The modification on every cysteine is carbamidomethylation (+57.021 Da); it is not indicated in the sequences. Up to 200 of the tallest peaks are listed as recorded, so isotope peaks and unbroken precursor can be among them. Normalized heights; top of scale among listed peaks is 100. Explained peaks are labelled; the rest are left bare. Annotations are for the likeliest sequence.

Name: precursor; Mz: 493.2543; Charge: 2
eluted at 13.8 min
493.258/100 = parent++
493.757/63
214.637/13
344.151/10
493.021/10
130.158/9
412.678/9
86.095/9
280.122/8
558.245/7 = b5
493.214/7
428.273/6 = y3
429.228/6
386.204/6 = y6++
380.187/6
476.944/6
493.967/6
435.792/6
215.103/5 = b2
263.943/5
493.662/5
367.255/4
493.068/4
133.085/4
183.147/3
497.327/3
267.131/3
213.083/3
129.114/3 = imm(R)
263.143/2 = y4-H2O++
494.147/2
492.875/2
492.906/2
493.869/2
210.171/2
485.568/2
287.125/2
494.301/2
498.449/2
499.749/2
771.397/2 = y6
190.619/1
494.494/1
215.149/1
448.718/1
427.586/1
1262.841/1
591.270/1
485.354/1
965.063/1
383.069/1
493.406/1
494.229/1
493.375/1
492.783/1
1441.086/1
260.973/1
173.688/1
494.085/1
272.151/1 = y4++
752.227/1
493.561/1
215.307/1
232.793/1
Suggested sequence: DVVEDPRR
Confidence: 80%
Next best: none in contention
Observed mass: 984.494 Da

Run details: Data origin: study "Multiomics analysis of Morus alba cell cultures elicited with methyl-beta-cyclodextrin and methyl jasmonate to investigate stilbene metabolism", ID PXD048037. The sample material stems from Morus alba. Morus alba cell suspension cultures were elicited with methyl-beta-cyclodextrin plus methyl jasmonate to study stilbene biosynthesis. Elicited and control cultures were sampled over a time course, and label-free proteomics was run at 24, 48 and 72 hours alongside RNA-seq used to reannotate the genome. Experimental condition: material: suspension culture cells; extract: total protein, phenol extraction, tryptic digest. Digestion protease: trypsin. Mass spectrometer 6550 iFunnel Q-TOF LC/MS, fragmentation CID.